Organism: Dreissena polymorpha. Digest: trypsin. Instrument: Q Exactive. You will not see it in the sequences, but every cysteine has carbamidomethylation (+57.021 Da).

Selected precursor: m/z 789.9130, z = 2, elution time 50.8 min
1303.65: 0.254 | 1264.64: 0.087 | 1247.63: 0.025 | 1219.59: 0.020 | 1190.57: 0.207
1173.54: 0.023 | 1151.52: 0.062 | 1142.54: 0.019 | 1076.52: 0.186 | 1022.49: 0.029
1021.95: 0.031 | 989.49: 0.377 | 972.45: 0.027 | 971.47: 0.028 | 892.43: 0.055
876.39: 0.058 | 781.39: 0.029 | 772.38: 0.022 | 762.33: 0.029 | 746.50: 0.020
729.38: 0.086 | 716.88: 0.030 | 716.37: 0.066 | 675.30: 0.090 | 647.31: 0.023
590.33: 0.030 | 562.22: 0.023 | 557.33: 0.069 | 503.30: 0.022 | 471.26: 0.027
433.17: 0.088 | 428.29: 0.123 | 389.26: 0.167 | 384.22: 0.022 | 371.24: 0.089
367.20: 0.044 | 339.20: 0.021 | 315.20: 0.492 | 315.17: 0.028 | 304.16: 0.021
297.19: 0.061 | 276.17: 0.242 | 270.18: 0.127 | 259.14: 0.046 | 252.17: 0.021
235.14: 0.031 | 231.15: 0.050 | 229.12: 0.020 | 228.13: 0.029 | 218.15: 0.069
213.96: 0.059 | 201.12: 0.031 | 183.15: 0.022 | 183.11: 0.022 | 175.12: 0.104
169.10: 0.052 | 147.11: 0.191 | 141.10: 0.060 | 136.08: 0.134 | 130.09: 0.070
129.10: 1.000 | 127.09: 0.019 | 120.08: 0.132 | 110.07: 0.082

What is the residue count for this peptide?
A total of 14 residues.

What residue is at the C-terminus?
It is lysine (K).

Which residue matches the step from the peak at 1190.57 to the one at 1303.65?
The gap is 113.08, which matches leucine or isoleucine (L/I), residue mass 113.08.

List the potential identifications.
FKLNSPYGDELPAK
Estimated probability: 0.99

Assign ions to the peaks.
[(120.08, "imm. F"), (129.10, "y1-H2O"), (130.09, "y1-NH3"), (136.08, "imm. Y"), (141.10, "int(PA-CO)"), (147.11, "y1"), (169.10, "int(PA)"), (201.12, "y2-NH3"), (218.15, "y2"), (228.13, "int(LN)"), (259.14, "b2-NH3"), (276.17, "b2"), (297.19, "y3-H2O"), (315.20, "y3"), (371.24, "b3-H2O"), (389.26, "b3"), (428.29, "y4"), (433.17, "int(PYGD)"), (503.30, "b4"), (557.33, "y5"), (590.33, "b5"), (675.30, "int(PYGDEL)"), (716.37, "y13^2"), (729.38, "y7"), (892.43, "y8"), (989.49, "y9"), (1022.49, "b9"), (1076.52, "y10"), (1151.52, "b10"), (1173.54, "y11-NH3"), (1190.57, "y11"), (1303.65, "y12")]

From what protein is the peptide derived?
Aconitate hydratase, mitochondrial (DPMN_035060, A0A9D4RML8), residues 549 to 562; it is shared, with other genes numbering 1.